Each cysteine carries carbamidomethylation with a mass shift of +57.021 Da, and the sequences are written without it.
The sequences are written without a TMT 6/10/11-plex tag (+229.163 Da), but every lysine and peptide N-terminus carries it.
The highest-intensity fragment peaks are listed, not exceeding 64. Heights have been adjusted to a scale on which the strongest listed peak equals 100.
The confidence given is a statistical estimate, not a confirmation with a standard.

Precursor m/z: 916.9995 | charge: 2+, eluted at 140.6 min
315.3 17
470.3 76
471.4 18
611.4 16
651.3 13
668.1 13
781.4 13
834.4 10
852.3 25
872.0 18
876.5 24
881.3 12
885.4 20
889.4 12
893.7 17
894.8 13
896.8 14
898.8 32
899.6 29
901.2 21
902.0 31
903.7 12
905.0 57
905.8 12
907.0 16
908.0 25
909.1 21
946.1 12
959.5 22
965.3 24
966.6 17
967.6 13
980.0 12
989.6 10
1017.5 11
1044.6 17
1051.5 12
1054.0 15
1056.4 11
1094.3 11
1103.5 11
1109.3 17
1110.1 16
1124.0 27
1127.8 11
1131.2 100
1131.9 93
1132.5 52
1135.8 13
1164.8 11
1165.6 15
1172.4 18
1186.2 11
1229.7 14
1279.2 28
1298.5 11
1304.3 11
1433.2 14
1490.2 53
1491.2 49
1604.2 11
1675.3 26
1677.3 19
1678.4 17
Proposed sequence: IGPNIQLAECYGLR
Certainty: good, 90%
Close rivals: nothing close
Modifications: only the fixed ones; Mass error: +1.5 ppm; Bonds covered: 4 of 13; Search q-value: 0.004; Species: Mus musculus; Measured neutral mass: 1831.984 Da
Ion assignments:
ion	m/z
b4 or y10^2	611.4
y5	668.1
b6-H2O	834.4
b6	852.3
precursor-H2O^2	908.0
b7	965.3
y9	1109.3
b9	1165.6

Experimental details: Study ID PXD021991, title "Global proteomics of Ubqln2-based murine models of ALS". The study's record names Homo sapiens and Mus musculus. Recorded for this sample: material: hippocampus; tmt channels: Ubqln2 knockout and wild type littermates mixed; method: TMT10-plex SPS-MS3, Orbitrap Fusion; fraction: 11. For digestion, trypsin was used. The method of fragmentation was CID. MS2 resolution: low (0.5 m/z tolerance).